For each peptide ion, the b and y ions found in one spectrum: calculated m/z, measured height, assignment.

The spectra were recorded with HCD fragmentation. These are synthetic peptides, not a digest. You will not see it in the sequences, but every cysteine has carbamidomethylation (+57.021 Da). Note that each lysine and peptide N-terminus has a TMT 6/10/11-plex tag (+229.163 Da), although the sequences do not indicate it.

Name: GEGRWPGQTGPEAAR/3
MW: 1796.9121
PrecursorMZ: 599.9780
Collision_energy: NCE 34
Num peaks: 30
175.119 42 y(1)
246.156 3 y(2)
272.148 2 y(5) 2+
287.192 4 b(1)
315.182 23 b(4) 2+
317.193 18 y(3)
408.222 2 b(5) 2+
416.234 9 b(2)
446.236 3 y(4)
473.256 5 b(3)
485.259 5 b(7) 2+
492.249 3 y(10) 2+
543.289 9 y(5)
549.288 7 b(8) 2+
599.812 4 b(9) 2+
600.310 100 y(6)
628.323 23 b(10) 2+
676.849 3 b(11) 2+
691.850 10 y(13) 2+
701.358 17 y(7)
741.370 34 b(12) 2+
776.889 12 b(13) 2+
812.407 14 b(14) 2+
815.436 1 b(5)
829.416 6 y(8)
886.438 15 y(9)
983.490 36 y(10)
1097.569 1 b(8)
1169.570 8 y(11)
1255.638 1 b(10)

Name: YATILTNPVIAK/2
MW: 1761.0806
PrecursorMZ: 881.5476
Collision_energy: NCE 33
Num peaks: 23
376.276 49 y(1)
393.234 43 b(1)
447.313 67 y(2)
464.271 43 b(2)
560.397 39 y(3)
565.318 58 b(3)
599.392 2 y(9) 2+
659.465 5 y(4)
678.402 69 b(4)
756.518 100 y(5)
791.486 61 b(5)
870.561 35 y(6)
892.534 37 b(6)
971.609 42 y(7)
1006.577 50 b(7)
1084.693 37 y(8)
1103.630 4 b(8)
1197.777 11 y(9)
1202.698 11 b(9)
1298.824 13 y(10)
1315.782 9 b(10)
1369.862 9 y(11)
1386.819 4 b(11)

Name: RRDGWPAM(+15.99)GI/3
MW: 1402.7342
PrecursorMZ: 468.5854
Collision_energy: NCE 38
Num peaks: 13
132.102 22 y(1)
189.123 28 y(2)
271.690 12 b(2) 2+
329.203 8 b(3) 2+
336.159 4 y(3)
357.714 12 b(4) 2+
386.271 5 b(1)
450.754 29 b(5) 2+
499.280 35 b(6) 2+
504.249 2 y(5)
534.799 100 b(7) 2+
608.316 10 b(8) 2+
636.827 6 b(9) 2+

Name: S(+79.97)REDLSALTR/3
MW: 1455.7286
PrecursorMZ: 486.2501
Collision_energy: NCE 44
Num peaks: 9
175.119 100 y(1)
276.167 14 y(2)
389.251 16 y(3)
399.173 4 b(4) 2+
460.288 20 y(4)
547.320 38 y(5)
660.404 24 y(6)
775.431 6 y(7)
904.473 4 y(8)

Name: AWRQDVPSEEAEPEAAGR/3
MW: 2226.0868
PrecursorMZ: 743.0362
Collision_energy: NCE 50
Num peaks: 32
175.119 47 y(1)
232.140 11 y(2)
252.132 4 y(5) 2+
301.207 55 b(1)
303.178 12 y(3)
322.198 29 b(3) 2+
374.215 45 y(4)
386.227 8 b(4) 2+
443.740 100 b(5) 2+
487.287 34 b(2)
493.274 7 b(6) 2+
503.257 10 y(5)
541.801 3 b(7) 2+
585.317 10 b(8) 2+
600.310 59 y(6)
643.388 16 b(3)
649.838 15 b(9) 2+
714.359 14 b(10) 2+
729.353 22 y(7)
749.878 2 b(11) 2+
771.446 5 b(4)
800.390 11 y(8)
886.473 36 b(5)
929.432 6 y(9)
985.542 5 b(6)
1058.475 2 y(10)
1145.507 4 y(11)
1169.626 1 b(8)
1242.560 7 y(12)
1298.669 2 b(9)
1341.628 2 y(13)
1427.712 1 b(10)

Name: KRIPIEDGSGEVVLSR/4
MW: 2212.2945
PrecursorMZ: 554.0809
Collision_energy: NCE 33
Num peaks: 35
175.119 17 y(1)
188.121 1 y(3) 2+
237.655 6 y(4) 2+
262.151 23 y(2)
287.190 3 y(5) 2+
294.218 1 b(1) 2+
318.560 2 b(4) 3+
356.255 2 b(5) 3+
372.268 2 b(2) 2+
375.235 77 y(3)
399.269 10 b(6) 3+
428.810 3 b(3) 2+
437.611 49 b(7) 3+
456.619 15 b(8) 3+
474.303 100 y(4)
485.629 20 b(9) 3+
504.636 24 b(10) 3+
533.879 3 b(5) 2+
547.651 48 b(11) 3+
573.372 49 y(5)
580.673 5 b(12) 3+
598.400 8 b(6) 2+
655.913 23 b(7) 2+
680.402 1 b(15) 3+
684.424 17 b(8) 2+
702.414 9 y(6)
727.940 11 b(9) 2+
756.451 30 b(10) 2+
759.436 10 y(7)
820.972 62 b(11) 2+
846.468 2 y(8)
870.506 12 b(12) 2+
903.489 6 y(9)
920.041 2 b(13) 2+
1018.516 2 y(10)

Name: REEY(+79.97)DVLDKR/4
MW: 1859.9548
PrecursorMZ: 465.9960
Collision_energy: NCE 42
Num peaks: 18
175.119 18 y(1)
193.639 4 b(1) 2+
258.161 3 b(2) 2+
266.692 100 y(2) 2+
322.682 15 b(3) 2+
324.206 5 y(3) 2+
380.748 5 y(4) 2+
386.271 2 b(1)
430.282 12 y(5) 2+
444.197 9 b(4) 2+
487.795 6 y(6) 2+
501.710 68 b(5) 2+
551.244 5 b(6) 2+
562.955 2 b(9) 3+
607.786 2 b(7) 2+
609.310 3 y(7) 2+
665.300 6 b(8) 2+
1002.413 5 b(5)

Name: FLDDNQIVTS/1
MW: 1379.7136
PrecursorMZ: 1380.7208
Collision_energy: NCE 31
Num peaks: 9
377.239 14 b(1)
490.323 12 b(2)
605.350 34 b(3)
720.377 55 b(4)
834.419 26 b(5)
962.478 100 b(6)
1075.562 71 b(7)
1174.631 46 b(8)
1275.678 11 b(9)

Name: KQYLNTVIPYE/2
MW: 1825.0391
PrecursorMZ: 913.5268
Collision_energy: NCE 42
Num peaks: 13
148.060 3 y(1)
311.124 25 y(2)
408.177 12 y(3)
553.342 100 b(5) 2+
587.428 17 b(1)
603.866 33 b(6) 2+
653.400 3 b(7) 2+
715.487 12 b(2)
878.550 10 b(3)
991.634 7 b(4)
1105.677 15 b(5)
1206.725 7 b(6)
1305.793 2 b(7)